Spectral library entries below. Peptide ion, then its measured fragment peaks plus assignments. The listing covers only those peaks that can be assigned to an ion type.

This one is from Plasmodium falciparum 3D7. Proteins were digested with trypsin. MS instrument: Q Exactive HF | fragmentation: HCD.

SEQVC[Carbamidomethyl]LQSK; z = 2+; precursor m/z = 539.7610
84.045 39 immonium E-H2O
84.082 53 immonium K-NH3
86.097 51 immonium L/I
101.072 83 immonium Q
102.055 21 immonium E
129.103 59 y(1)-H2O
130.087 20 y(1)-NH3
133.043 27 immonium C(cam)
147.113 36 y(1)
189.087 100 a(2)
216.135 12 y(2)-H2O
217.082 46 b(2)
234.145 33 y(2)
344.193 16 y(3)-H2O
345.136 19 b(3)
362.205 18 y(3)
402.180 13 internal C[Carbamidomethyl]LQ
422.722 27 y(7)-H2O^2+
423.218 10 y(7)-NH3^2+
475.288 26 y(4)
635.317 56 y(5)
734.387 39 y(6)
845.423 16 y(7)-NH3
862.443 16 y(7)
Confidence: confident, 99%

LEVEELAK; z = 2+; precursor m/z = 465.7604
72.081 12 immonium V
84.045 4 immonium E-H2O
84.081 9 immonium K-NH3
86.097 100 immonium L/I
102.055 7 immonium E
129.102 8 y(1)-H2O
130.086 4 y(1)-NH3
147.113 7 y(1)
200.139 3 y(2)-H2O
201.123 7 y(2)-NH3
215.139 24 a(2)
218.150 7 y(2)
243.133 13 b(2)
331.235 5 y(3)
358.159 8 internal EVE
460.279 4 y(4)
589.321 4 y(5)
688.386 10 y(6)
817.430 5 y(7)
Confidence: confident, 99%